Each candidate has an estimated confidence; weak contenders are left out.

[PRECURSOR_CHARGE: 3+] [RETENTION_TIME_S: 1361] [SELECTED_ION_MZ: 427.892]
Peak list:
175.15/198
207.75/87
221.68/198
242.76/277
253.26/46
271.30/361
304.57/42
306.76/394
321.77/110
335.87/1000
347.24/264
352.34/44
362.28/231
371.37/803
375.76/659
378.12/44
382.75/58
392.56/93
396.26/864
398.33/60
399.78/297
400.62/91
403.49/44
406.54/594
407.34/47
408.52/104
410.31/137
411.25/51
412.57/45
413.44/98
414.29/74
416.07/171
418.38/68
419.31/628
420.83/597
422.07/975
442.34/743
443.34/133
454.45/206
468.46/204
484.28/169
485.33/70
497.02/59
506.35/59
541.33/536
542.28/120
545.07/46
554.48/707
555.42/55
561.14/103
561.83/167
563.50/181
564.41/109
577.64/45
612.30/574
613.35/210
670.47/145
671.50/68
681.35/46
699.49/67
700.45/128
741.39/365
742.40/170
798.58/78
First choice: (+304.21)-HVEAGHGDR
Probability correct: 99%
Monoisotopic mass: 1280.6546 Da
Matched intensity: 65%
Source protein: Acetyl-coenzyme A synthetase (acs, A0A5P2AYY8)
Precursor neutral mass: 1280.654 Da
Order not fixed by the main ion series: none
Assigned peaks:
175.15  y1
221.68  b1(2+)
242.76  y4(2+)
271.30  y5(2+) or b2(2+)
306.76  y6(2+)
335.87  b3(2+)
347.24  y3
362.28  b4-H2O(2+) or y7-H2O(2+)
371.37  y7(2+) or b4(2+)
399.78  b5(2+)
420.83  y8(2+)
422.07  parent-H2O(3+)
442.34  b1
443.34  b1 M+1
468.46  b6(2+)
484.28  y4
485.33  y4 M+1
497.02  b7(2+)
541.33  y5
542.28  y5 M+1
554.48  b8(2+)
612.30  y6
613.35  y6 M+1
670.47  b3
671.50  b3 M+1
741.39  y7
742.40  y7 M+1
798.58  b5

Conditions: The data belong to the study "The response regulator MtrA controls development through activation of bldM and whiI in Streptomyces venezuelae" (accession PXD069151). The biological source of the sample is Streptomyces venezuelae. The protein sample was treated with trypsin for digestion. Run on Orbitrap Eclipse, fragmented with CID. Expect fragment mass errors of up to 0.5 m/z.